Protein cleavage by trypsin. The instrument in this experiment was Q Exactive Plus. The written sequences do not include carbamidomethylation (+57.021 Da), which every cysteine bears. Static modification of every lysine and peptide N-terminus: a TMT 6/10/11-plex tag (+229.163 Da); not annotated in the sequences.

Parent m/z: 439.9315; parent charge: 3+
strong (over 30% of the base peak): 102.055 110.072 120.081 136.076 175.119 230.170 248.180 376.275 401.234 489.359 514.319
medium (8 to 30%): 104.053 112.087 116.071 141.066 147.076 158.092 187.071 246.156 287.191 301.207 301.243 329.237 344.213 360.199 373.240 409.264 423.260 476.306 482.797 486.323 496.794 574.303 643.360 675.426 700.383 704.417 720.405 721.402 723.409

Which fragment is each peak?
[(102.055, "imm. E"), (230.170, "whole tag"), (287.191, "b1"), (373.240, "a2"), (376.275, "y1"), (401.234, "b2"), (486.323, "a3"), (489.359, "y2"), (514.319, "b3"), (643.360, "b4"), (675.426, "y4"), (700.383, "b5")]

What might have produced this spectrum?
1. GNLEGELK, probability 99%

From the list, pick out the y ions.
y1, y2 and y4.

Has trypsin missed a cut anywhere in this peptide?
No missed sites.

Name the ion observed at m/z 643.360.
The ion b4 accounts for m/z 643.360: the first 4 residues (GNLE), charge 1+.